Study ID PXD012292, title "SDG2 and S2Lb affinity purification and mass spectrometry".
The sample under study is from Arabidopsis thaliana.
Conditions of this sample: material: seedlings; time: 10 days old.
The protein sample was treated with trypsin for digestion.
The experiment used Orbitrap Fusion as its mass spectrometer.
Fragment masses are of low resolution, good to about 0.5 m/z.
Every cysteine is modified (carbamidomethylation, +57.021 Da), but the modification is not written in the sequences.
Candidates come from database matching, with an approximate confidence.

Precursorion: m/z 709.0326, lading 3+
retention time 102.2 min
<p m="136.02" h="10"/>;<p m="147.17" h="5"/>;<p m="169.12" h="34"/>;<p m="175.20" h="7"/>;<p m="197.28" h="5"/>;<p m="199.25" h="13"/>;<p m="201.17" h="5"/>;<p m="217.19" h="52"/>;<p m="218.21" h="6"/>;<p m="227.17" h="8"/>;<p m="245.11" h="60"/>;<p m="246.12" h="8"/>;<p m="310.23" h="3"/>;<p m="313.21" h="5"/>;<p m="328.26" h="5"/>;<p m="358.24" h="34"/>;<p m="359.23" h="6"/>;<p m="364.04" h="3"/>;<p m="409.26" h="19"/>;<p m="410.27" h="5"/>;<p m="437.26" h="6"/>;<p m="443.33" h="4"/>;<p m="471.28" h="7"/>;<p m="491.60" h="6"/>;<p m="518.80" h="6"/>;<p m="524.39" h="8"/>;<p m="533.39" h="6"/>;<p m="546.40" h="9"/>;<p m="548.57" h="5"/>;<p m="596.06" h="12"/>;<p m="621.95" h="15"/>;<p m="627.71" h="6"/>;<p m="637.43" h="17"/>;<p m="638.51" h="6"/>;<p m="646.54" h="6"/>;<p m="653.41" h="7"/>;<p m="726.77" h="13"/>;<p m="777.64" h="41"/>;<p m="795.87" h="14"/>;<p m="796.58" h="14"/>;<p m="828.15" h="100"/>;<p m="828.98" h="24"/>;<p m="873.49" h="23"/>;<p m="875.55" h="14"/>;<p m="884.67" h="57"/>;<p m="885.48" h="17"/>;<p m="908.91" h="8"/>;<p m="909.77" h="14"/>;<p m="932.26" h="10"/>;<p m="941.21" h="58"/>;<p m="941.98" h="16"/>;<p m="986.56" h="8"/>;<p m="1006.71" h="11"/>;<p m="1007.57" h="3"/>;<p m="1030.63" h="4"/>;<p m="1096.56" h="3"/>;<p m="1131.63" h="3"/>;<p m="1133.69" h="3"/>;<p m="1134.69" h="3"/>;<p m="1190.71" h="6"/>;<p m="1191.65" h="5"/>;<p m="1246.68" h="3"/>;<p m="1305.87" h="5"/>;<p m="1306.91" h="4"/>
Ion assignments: 175.20 y1, 409.26 y3, 524.39 y4, 637.43 y5, 873.49 y7, 437.26 y7++, 986.56 y8, 1133.69 y9, 1190.71 y10, 596.06 y10++, 653.41 y11++, 726.77 y12++, 777.64 y13++, 828.15 y14++, 884.67 y15++, 941.21 y16++, 1006.71 y17++, 245.11 b2, 358.24 b3, 471.28 b4, 875.55 y15-H2O++, 227.17 b2-H2O, 217.19 a2, 443.33 a4, 359.23 b3 isotope, 410.27 y3 isotope, 638.51 y5 isotope, 1134.69 y9 isotope, 1191.65 y10 isotope
Call: LMLLTTM[+15.9949]DGFIHVLDSFR [near certain]
Modifications: oxidation on M7; Molecular formula: C96H153N23O27S2; Theoretical neutral mass: 2124.0748 Da; Error: +0.6 ppm; Cleavages seen: 15 of 17; Observed mass: 2124.076 Da; Order taken from the database: H12-V13, S16-F17